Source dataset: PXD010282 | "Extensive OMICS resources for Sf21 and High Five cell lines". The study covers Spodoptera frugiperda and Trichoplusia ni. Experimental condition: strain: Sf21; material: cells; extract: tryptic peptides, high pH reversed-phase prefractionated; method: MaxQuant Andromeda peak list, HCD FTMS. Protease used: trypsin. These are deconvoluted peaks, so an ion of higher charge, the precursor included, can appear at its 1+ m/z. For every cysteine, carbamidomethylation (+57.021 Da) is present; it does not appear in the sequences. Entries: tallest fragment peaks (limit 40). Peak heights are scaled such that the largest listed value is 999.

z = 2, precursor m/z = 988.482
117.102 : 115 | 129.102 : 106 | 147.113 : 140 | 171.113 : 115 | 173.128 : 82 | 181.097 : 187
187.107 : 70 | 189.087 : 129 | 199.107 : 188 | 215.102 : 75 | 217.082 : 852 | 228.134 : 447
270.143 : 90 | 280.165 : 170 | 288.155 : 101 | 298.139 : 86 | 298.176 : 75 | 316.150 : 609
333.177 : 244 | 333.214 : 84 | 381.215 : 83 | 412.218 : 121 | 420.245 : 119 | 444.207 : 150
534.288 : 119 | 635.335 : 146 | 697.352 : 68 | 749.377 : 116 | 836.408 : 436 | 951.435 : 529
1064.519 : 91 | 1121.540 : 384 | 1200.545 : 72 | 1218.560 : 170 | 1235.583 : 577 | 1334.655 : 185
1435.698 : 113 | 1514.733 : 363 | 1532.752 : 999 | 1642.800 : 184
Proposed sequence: TDVQPTVNGIDSNTNSSVK
Confidence in the match: secure
PTMs: none
Chemical formula: C80H134N24O34
Intensity explained: 92%
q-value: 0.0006
Taxon: Spodoptera frugiperda
Observed mass: 1974.949 Da
Ions assigned:
- 1532.752: y15
- 217.082: b2
- 316.150: b3
- 1235.583: y12
- 951.435: y9
- 228.134: int. VQ
- 836.408: y8
- 1121.540: y11
- 1514.733: y15-H2O
- 199.107: int. PT
- 181.097: int. PT-H2O
- 1334.655: y13
- 1642.800: y16-H2O
- 1218.560: y12-NH3
- 280.165: int. PTV-H2O
- 444.207: b4
- 635.335: y6
- 147.113: y1
- 189.087: a2
- 412.218: int. PTVN
- 534.288: y5
- 420.245: y4
- 749.377: y7
- 171.113: int. GI
- 1435.698: y14
- 129.102: y1-H2O
- 288.155: a3
- 1064.519: y10
- 298.139: b3-H2O
- 333.214: y3
- 298.176: int. PTV
- 215.102: int. DV
- 187.107: int. SV